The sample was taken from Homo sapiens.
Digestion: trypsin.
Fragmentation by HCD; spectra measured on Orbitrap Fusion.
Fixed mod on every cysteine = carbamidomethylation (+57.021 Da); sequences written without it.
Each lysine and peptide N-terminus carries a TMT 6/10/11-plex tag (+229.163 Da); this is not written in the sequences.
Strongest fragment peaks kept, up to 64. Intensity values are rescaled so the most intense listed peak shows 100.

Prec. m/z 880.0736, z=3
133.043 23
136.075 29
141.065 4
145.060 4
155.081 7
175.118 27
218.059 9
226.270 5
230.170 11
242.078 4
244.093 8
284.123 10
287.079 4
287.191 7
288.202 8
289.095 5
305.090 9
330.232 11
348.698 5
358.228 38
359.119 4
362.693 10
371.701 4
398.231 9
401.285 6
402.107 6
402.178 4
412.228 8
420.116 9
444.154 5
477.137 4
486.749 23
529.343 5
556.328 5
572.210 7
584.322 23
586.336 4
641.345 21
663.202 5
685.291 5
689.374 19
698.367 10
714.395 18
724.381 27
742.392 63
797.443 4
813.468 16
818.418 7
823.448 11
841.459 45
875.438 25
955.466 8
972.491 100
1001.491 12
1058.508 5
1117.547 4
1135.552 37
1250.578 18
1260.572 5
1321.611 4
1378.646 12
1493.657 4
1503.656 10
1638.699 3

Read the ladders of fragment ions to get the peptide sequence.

The precursor's neutral mass is 2637.199 Da, given m/z 880.0736 and charge 3+.

y ions read from the C-terminal end; the starting point is water plus a proton (19.018):
y1 175.118: +156.100 = R
y2 288.202: +113.084 = L/I
y3 401.285: +113.083 = L/I
y4 529.343: +128.058 = Q
y5 689.374: +160.031 = C(+57.02)
y6 818.418: +129.044 = E
y7 875.438: +57.020 = G
y8 972.491: +97.053 = P
y9 1135.552: +163.061 = Y
y10 1250.578: +115.026 = D
y11 1321.611: +71.033 = A
y12 1378.646: +57.035 = G
y13 1493.657: +115.011 = D
Mass difference, last y ion to MH+: 1144.55 = an unread stretch

Take a proton (1.007) as the start and read the b series from the N-terminus:
b1 287.191: +286.184 = G with the terminal +229.16
b2 358.228: +71.037 = A
b4 584.322: +226.094 = a gap, perhaps E + P
b5 641.345: +57.023 = G
b6 742.392: +101.047 = T
b7 841.459: +99.067 = V
b8 1001.491: +160.032 = C(+57.02)
b9 1058.508: +57.017 = G
b11 1260.572: +202.064 = a gap, perhaps A + M, or D + S
b ion 1503.656: +243.084 = a gap, perhaps D + Q, or E + N, or G + W

The complement of y 1493.657 lies 87.05 from b 1058.508: S

Reading, N- to C-terminus: GA(226.094 Da)GTVCGSDGADYPGECQLLR (unresolved stretches are given as masses). Any L could be I.

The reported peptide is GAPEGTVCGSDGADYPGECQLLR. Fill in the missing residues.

PE weighs 226.095, for the gap of 226.094.
Its calculated mass is 2637.200 Da, and the precursor gives 2637.199.

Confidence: secure
Assigned peaks:
| m/z | ion |
|---|---|
| 972.49 | y8 |
| 742.39 | b6 |
| 841.46 | b7 |
| 358.23 | b2 |
| 1135.55 | y9 |
| 136.08 | Y immonium |
| 175.12 | y1 |
| 724.38 | b6-H2O |
| 875.44 | y7 |
| 584.32 | b4 |
| 486.75 | y8^2+ |
| 133.04 | C(cam) immonium |
| 641.35 | b5 |
| 689.37 | y5 |
| 1250.58 | y10 |
| 714.40 | a6 |
| 813.47 | a7 |
| 1001.49 | b8 |
| 1378.65 | y12 |
| 823.45 | b7-H2O |
| 330.23 | a2 |
| 230.17 | cleaved tag |
| 1503.66 | b14 |
| 284.12 | int(PEG) |
| 218.06 | int(CG) |
| 305.09 | int(CGS) |
| 420.12 | int(CGSD) |
| 955.47 | y8-NH3 |
| 288.20 | y2 |
| 244.09 | int(DGA) |
| 572.21 | int(PGECQ) |
| 818.42 | y6 |
| 155.08 | int(PG) |
| 287.19 | b1 |
| 401.29 | y3 |
| 556.33 | a4 |
| 444.15 | int(PGEC) |
| 685.29 | int(PGECQL) |
| 1260.57 | b11 |
| 289.10 | int(CQ) |
| 1058.51 | b9 |
| 529.34 | y4 |
| 1117.55 | y9-H2O |
| 1493.66 | y13 |
| 287.08 | int(CGS-H2O) |
| 145.06 | int(GS) |
| 402.18 | int(CQL) |
| 1321.61 | y11 |
| 359.12 | int(DGAD) |